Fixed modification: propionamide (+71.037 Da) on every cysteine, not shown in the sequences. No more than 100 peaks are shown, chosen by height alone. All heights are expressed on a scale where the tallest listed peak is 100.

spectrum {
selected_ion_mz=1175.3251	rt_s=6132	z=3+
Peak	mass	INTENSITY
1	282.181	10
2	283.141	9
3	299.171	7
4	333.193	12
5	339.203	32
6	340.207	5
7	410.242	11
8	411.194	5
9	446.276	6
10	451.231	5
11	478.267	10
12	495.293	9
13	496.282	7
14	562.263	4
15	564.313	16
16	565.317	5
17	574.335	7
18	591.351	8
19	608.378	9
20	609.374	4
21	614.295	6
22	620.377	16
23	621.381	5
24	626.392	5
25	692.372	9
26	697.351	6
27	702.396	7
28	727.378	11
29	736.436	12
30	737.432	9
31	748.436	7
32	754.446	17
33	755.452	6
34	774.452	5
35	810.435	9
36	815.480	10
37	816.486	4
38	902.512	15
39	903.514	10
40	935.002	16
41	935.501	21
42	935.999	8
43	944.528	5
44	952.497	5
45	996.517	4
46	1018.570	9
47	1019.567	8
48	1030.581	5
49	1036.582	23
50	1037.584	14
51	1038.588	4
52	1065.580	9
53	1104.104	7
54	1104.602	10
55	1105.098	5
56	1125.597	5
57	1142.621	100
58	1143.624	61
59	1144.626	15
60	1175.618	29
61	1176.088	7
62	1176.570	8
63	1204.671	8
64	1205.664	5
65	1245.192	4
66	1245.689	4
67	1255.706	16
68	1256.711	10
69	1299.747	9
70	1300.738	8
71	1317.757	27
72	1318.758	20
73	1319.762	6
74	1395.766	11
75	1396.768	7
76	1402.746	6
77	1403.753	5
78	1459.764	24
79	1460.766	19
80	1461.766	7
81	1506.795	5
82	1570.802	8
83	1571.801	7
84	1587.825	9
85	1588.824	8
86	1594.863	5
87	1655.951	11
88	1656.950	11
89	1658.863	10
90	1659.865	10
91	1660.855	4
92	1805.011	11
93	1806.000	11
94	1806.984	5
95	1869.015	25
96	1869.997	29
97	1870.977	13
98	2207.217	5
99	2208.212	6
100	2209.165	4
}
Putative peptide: QGLLTIQPGQPALPLQPLAQGM[Oxidation]IPTELQQLWK [99%]
Mods: oxidation on M22
Formula: C161H263N41O45S
Theoretical neutral mass: 3522.9272 Da
Precursor mass error: +7.4 ppm
Share of listed intensity explained: 78%
Bonds covered: 19 of 31
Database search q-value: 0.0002
Neutral mass: 3522.953 Da
Ions assigned:
282.181,internal PAL
283.141,internal QPG
299.171,b3
333.193,y2
339.203,internal IQP
340.207,internal IQP 13C
410.242,internal QPAL
446.276,y3
451.231,internal PGQPA
495.293,b5-18
496.282,b5-17
564.313,internal PGQPAL
565.317,internal PGQPAL 13C
574.335,y4
608.378,b6-18
614.295,internal PLAQGM[Oxidation]
620.377,internal PALPLQ
621.381,internal PALPLQ 13C
626.392,b6
697.351,internal PTELQQ
702.396,y5
736.436,b7-18
754.446,b7
755.452,b7 13C
815.480,y6
816.486,y6 13C
935.002,y16^2
935.501,y16^2 13C
935.999,y16^2 13C2
944.528,y7
1018.570,b10-18
1019.567,b10-18 13C
1036.582,b10
1037.584,b10 13C
1038.588,b10 13C2
1104.104,y19^2
1104.602,y19^2 13C
1105.098,y19^2 13C2
1125.597,y9-17
1142.621,y9
1143.624,y9 13C
1144.626,y9 13C2
1204.671,b12
1205.664,b12 13C
1255.706,y10
1256.711,y10 13C
1299.747,b13-18
1317.757,b13
1318.758,b13 13C
1319.762,b13 13C2
1395.766,y12-64
1396.768,y12-64 13C
1402.746,y11
1403.753,y11 13C
1459.764,y12
1460.766,y12 13C
1461.766,y12 13C2
1570.802,y13-17
1571.801,y13-17 13C
1587.825,y13
1588.824,y13 13C
1594.863,y14-64
1655.951,b16
1656.950,b16 13C
1658.863,y14
1659.865,y14 13C
1660.855,y14 13C2
1805.011,y16-64
1806.000,y16-64 13C
1869.015,y16
2207.217,y19
2208.212,y19 13C

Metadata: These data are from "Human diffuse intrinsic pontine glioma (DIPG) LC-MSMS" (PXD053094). In terms of species, the sample is from Homo sapiens. Sample details: material: anti-Flag immunoprecipitate from whole-cell lysate; extract: Flag affinity pull-down, SDS-PAGE gel bands. The peptides result from digestion with trypsin. Tandem mass spectra were obtained on Q Exactive HF by means of HCD fragmentation.